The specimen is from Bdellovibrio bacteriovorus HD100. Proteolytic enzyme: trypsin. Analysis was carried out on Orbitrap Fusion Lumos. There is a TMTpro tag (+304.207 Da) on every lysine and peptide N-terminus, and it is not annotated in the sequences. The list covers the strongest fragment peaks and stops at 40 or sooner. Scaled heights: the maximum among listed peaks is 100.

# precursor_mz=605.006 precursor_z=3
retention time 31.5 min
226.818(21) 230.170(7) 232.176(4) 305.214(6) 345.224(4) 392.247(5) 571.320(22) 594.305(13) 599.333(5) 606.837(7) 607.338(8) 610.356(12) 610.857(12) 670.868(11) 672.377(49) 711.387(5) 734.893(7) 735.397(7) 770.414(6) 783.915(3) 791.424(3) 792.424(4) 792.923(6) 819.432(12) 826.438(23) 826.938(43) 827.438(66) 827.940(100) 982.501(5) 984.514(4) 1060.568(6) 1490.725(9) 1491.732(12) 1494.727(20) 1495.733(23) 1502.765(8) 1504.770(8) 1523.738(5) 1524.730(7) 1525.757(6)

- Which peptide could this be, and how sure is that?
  {"SSDKDAQQAVR": "very high, 99%"}

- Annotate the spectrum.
  tag ion (305.214), y3 (345.224), b1 (392.247), b5²⁺ (571.320), b3 (594.305), parent-NH3³⁺ (599.333), b6²⁺ (606.837), b6²⁺ isotope (607.338), y8²⁺ (610.356), y8²⁺ isotope (610.857), b7²⁺ (670.868), y6 (672.377), y10²⁺ (711.387), b8²⁺ (734.893), b8²⁺ isotope (735.397), b9²⁺ (770.414)